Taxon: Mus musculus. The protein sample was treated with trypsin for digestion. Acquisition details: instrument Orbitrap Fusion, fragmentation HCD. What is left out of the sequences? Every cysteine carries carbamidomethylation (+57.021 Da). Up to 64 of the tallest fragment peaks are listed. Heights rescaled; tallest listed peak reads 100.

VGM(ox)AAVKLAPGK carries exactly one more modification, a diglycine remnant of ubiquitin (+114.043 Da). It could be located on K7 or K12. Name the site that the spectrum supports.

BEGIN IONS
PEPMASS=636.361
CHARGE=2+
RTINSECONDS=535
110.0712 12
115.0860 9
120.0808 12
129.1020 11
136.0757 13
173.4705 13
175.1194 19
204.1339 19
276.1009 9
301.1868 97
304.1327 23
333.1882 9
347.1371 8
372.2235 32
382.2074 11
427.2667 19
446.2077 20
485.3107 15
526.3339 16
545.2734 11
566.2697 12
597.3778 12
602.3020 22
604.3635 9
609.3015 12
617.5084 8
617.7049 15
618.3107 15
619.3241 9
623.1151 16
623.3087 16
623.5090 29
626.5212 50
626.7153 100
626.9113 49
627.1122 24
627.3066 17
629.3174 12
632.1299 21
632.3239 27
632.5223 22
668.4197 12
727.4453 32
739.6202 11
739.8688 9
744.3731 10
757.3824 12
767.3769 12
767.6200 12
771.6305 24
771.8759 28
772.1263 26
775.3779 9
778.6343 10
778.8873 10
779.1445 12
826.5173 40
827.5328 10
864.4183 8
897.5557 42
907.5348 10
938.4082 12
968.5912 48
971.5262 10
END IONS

So it is K7: VGM(ox)AAVK(gg)LAPGK. Putting the modification on K7 matches y2 at 204.1339, y3 at 301.1868 and y4 at 372.2235; putting it on K12 does not.

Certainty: almost certain, 99%
Matched peaks: y2 (204.1339), y3 (301.1868), y4 (372.2235), y5 (485.3107), y6 (727.4453), y7 (826.5173), y8 (897.5557), y9 (968.5912), b3 (304.1327), b5 (446.2077), b6 (545.2734), b9 (971.5262), b5-CH4SO (382.2074), b9-CH4SO (907.5348), a2 (129.1020), prec-CH4SO++ (604.3635), int. GM(ox)A (276.1009), int. GM(ox)AA (347.1371), int. K(gg)LA (427.2667), int. AVK(gg)L (526.3339)